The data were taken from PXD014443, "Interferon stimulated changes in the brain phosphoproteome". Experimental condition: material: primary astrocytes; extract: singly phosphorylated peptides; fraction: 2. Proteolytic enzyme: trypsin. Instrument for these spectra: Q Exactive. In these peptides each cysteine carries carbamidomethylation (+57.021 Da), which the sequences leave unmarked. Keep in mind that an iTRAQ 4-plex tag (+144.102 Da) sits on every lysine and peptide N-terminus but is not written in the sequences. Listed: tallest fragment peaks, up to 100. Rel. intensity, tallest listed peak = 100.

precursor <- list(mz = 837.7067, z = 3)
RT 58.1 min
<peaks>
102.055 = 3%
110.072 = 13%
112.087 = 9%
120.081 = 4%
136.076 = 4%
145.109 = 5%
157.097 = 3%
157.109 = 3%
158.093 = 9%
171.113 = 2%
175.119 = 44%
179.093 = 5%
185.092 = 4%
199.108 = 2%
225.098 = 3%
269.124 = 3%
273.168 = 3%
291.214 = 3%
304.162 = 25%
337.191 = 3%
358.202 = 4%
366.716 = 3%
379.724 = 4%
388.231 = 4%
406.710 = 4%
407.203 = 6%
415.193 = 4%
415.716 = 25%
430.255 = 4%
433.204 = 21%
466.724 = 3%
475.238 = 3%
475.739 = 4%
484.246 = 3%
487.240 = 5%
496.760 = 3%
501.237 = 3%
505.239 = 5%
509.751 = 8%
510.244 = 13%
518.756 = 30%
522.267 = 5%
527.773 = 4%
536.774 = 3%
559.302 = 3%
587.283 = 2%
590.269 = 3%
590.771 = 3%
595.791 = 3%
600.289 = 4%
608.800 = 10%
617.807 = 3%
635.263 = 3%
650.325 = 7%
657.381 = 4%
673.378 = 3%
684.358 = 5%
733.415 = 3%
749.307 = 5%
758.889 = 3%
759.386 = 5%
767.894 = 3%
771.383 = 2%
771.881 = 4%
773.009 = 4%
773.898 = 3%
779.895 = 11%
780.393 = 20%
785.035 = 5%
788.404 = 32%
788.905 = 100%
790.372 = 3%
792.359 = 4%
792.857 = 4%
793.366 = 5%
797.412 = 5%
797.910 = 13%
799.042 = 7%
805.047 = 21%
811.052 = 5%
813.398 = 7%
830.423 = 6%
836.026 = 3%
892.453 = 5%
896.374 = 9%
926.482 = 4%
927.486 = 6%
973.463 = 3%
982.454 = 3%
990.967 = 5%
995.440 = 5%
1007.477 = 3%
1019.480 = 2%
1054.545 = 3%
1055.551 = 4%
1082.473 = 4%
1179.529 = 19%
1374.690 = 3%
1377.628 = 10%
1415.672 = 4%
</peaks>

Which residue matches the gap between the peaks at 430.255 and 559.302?
The residue mass of glutamate (E) is 129.043, which matches the gap of 129.047.

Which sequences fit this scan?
{"ERERDHS[Phospho]PTPSVFNSDEER": "99%"}

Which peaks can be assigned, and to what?
102.055 = E immonium | 110.072 = H immonium | 112.087 = R-NH3 immonium | 120.081 = F immonium | 145.109 = intact tag | 157.097 = int(PS-CO) | 157.109 = y1-H2O+ | 158.093 = y1-NH3+ | 171.113 = int(PT-CO) | 175.119 = y1+ | 185.092 = int(PS) | 199.108 = int(PT) | 304.162 = y2+ | 358.202 = b4++ | 406.710 = b5-H2O++ | 407.203 = b5-NH3++ | 415.193 = y3-H2O+ | 415.716 = b5++ | 430.255 = b2+ | 433.204 = y3+ | 475.238 = b6-H2O++ | 475.739 = b6-H2O++ 13C | 484.246 = b6++ | 518.756 = b7-H3PO4++ | 559.302 = b3+ | 590.269 = y10++ | 590.771 = y10++ 13C | 617.807 = b9-H3PO4++ | 635.263 = y5+ | 749.307 = y6+ | 759.386 = b12-H3PO4++ | 792.359 = y14-H3PO4++ | 792.857 = y14-H3PO4++ 13C | 805.047 = precursor-H3PO4+++ | 813.398 = b5-NH3+ | 830.423 = b5+ | 896.374 = y7+ | 990.967 = b16-H3PO4++ | 995.440 = y8+ | 1082.473 = y9+ | 1179.529 = y10+ | 1377.628 = y12+

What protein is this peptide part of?
Pre-mRNA 3'-end-processing factor FIP1 (Fip1l1, Q9D824), residues 473 to 491.

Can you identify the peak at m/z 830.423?
At m/z 830.423: b5+, corresponding to the first 5 residues (ERERD), charge 1+.

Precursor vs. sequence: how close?
The calculated value is m/z 837.7054, and the resulting error is +1.5 ppm.